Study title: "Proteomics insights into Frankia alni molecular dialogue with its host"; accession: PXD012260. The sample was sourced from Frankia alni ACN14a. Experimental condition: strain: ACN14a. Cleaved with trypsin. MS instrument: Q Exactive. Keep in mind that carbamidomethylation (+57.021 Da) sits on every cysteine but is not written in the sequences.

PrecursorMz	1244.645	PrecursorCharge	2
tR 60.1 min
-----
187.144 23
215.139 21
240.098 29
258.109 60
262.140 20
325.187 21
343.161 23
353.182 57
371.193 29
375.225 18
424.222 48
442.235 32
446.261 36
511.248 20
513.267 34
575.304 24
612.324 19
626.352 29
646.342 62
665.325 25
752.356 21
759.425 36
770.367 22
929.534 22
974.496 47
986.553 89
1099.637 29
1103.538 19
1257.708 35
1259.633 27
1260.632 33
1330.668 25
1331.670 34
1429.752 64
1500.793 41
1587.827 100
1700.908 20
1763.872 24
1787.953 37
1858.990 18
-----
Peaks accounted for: b2-H2O = 240.098, b2 = 258.109, y2 = 262.140, b3-H2O = 353.182, b3 = 371.193, y3 = 375.225, b4-H2O = 424.222, b4 = 442.235, y4 = 446.261, b5-H2O = 511.248, y5 = 575.304, y6 = 646.342, y7 = 759.425, b8-H2O = 770.367, y9 = 929.534, y10 = 986.553, y11 = 1099.637, y13 = 1257.708, y15 = 1429.752, y16 = 1500.793, y17 = 1587.827, y18 = 1700.908, y19 = 1787.953, y20 = 1858.990
Plausible peptides: {"EQIASTASISAGDSAIGGLIAEALDK": "99%"}
Formula: C105H178N28O41
Theoretical neutral mass: 2487.2704 Da
Share of listed intensity explained: 69%
Bonds covered: 19 of 25
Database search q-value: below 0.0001
Precursor neutral mass: 2487.275 Da
Order not fixed by the main ion series: E1-Q2, S5-T6, G12-D13, S14-A15, G18-L19, D25-K26